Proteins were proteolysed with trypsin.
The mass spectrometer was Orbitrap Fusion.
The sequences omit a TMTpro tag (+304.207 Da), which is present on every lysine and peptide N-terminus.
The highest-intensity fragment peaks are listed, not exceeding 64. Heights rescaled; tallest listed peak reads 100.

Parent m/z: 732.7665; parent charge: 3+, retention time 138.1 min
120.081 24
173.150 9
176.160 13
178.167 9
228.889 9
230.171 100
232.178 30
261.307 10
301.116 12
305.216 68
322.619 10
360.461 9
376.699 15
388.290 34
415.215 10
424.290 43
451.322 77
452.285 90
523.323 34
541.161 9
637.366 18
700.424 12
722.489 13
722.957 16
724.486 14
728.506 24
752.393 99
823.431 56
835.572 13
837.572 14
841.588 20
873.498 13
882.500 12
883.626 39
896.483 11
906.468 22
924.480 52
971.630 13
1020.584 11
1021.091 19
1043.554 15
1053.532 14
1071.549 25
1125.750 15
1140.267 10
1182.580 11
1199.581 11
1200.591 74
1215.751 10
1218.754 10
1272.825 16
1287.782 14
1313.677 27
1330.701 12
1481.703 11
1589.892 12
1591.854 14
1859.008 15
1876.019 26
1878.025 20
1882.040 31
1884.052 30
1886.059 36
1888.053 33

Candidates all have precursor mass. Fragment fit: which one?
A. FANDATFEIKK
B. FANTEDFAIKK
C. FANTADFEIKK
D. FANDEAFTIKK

Selected: A, FANDATFEIKK. Matched b and y ions by option: 15 for A, 8 for B, 12 for C and 10 for D.

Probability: 0.99
Peaks accounted for:
ion	m/z
b4	752.393
b1	452.285
y1	451.322
b8	1200.591
whole tag	305.216
b5	823.431
b6	924.480
a1	424.290
y2	883.626
b2	523.323
b9	1313.677
b7	1071.549
imm(F)	120.081
b6-H2O	906.468
b3	637.366
y7²⁺	722.957
y5	1272.825
a7	1043.554
y4	1125.750
b7-H2O	1053.532
b10²⁺	873.498
int(AND)	301.116
b8-H2O	1182.580
a6	896.483